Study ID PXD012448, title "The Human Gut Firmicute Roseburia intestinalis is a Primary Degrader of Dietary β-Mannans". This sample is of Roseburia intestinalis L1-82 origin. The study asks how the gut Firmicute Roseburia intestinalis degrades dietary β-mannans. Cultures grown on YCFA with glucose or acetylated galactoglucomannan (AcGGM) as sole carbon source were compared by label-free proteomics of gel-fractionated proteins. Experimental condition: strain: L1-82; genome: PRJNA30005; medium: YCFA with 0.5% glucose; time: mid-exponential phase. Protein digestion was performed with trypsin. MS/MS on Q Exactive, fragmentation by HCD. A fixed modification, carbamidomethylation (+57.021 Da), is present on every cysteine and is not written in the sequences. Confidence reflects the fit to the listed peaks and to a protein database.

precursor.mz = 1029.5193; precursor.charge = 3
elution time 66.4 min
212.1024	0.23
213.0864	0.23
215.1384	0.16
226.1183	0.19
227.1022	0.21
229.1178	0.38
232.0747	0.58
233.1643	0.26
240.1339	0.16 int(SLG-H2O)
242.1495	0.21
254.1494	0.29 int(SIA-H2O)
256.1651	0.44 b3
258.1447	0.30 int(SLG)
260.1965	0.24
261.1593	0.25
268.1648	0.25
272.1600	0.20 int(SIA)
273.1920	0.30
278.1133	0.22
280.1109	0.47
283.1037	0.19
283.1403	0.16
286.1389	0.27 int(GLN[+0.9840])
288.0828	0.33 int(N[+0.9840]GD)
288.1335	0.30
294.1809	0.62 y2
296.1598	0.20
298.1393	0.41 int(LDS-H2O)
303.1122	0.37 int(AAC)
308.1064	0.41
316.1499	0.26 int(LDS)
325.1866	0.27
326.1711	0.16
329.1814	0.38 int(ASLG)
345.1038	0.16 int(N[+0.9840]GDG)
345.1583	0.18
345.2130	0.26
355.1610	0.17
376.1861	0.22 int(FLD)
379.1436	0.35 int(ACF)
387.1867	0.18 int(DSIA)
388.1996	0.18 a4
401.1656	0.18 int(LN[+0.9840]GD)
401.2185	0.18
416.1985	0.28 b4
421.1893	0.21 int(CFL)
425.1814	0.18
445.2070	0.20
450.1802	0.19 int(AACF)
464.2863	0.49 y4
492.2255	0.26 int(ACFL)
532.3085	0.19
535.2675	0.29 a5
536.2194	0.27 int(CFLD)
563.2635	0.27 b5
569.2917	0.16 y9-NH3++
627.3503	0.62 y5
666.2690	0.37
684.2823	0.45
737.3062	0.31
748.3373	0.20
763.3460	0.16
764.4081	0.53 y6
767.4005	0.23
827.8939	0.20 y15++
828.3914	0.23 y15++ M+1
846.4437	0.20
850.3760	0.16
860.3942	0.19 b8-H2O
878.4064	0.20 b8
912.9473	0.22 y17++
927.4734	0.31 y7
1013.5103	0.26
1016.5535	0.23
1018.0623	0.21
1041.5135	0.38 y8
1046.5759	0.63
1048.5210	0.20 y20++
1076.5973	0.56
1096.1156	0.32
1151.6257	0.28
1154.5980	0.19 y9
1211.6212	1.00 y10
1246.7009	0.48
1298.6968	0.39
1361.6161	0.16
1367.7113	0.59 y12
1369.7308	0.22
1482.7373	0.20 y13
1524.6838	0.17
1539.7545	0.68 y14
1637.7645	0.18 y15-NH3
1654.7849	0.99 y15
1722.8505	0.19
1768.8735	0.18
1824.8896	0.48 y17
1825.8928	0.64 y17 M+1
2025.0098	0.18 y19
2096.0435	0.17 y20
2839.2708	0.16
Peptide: LAACFLDSIASLGLN[+0.9840]GDGVGLNYHYGLFK (confidence 99%)
Modifications: deamidation on N15; Precursor mass error: +4.6 ppm; Matched intensity: 54%; Precursor neutral mass: 3085.536 Da